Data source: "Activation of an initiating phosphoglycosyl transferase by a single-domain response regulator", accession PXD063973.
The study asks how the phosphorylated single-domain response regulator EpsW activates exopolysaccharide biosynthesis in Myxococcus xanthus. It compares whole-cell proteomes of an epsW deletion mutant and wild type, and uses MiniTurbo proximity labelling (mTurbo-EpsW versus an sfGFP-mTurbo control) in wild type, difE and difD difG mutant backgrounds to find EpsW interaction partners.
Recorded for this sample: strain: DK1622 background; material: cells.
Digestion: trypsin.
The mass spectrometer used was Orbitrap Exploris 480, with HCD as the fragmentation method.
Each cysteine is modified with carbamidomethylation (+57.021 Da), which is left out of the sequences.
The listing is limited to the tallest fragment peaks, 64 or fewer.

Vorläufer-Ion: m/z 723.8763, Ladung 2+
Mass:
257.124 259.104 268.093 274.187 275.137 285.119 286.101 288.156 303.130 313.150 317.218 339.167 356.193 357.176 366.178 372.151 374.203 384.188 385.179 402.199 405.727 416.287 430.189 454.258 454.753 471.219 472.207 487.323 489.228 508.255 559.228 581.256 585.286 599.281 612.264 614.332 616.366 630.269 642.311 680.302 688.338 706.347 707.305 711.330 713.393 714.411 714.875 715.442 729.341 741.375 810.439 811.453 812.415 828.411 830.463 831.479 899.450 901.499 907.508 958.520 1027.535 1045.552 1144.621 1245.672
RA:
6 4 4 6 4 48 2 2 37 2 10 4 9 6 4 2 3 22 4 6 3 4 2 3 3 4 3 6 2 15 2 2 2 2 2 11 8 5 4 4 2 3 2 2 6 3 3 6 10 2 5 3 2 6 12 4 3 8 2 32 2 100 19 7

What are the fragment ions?
275.137 -> a3+; 285.119 -> b3-H2O+; 286.101 -> b3-NH3+; 288.156 -> TVS internal; 303.130 -> b3+; 317.218 -> y3+; 374.203 -> a4+; 384.188 -> b4-H2O+; 402.199 -> b4+; 416.287 -> y4+; 471.219 -> b5-H2O+; 472.207 -> b5-NH3+; 487.323 -> y5+; 489.228 -> b5+; 599.281 -> b7-H2O+; 614.332 -> y13-H2O++; 616.366 -> y6+; 714.875 -> precursor-H2O++; 830.463 -> y8+; 901.499 -> y9+; 958.520 -> y10+; 1027.535 -> y11-H2O+; 1045.552 -> y11+; 1144.621 -> y12+; 1245.672 -> y13+

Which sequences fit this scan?
SNTVSGADVEAVVAK (confident)